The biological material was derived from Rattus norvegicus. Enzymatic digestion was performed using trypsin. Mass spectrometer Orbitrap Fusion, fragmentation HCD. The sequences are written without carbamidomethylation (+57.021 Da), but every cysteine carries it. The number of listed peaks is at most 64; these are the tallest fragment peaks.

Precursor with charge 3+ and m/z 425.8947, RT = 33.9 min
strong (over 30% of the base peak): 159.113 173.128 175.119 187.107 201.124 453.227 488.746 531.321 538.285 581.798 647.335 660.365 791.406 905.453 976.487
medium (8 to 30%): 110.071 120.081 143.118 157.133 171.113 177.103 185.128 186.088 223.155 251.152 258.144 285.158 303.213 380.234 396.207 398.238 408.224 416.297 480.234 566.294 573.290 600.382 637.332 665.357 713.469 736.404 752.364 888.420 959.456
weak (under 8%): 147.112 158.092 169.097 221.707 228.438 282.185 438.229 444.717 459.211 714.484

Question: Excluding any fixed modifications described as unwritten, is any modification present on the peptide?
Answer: No, none to report.

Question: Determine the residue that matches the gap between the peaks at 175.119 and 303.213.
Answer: Gap 128.094: lysine (K), residue mass 128.095.

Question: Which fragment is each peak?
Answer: {"int. SV-CO": 159.113, "y8^2": 488.746, "y8": 976.487, "y5": 660.365, "y6": 791.406, "y7": 905.453, "b2": 201.124, "int. SV": 187.107, "y7^2": 453.227, "y1": 175.119, "a2": 173.128, "y10^2": 581.798, "y4": 531.321, "y9^2": 538.285, "int. AN": 186.088, "y3": 416.297, "int. VA-CO": 143.118, "y8-NH3": 959.456, "y8-NH3^2": 480.234, "y7-NH3": 888.420, "int. VAN": 285.158, "y10-NH3^2": 573.290, "y2": 303.213, "y6^2": 396.207, "int. VA": 171.113, "int. SVA": 258.144, "y7-NH3^2": 444.717, "b3-H2O": 282.185, "int. SV-H2O": 169.097, "y1-NH3": 158.092}

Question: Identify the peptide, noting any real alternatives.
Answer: LSVANMEDLKR
Probability correct: 0.99

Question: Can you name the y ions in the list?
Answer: y1, y2, y3, y4, y5, y6, y7, y8, y9 and y10.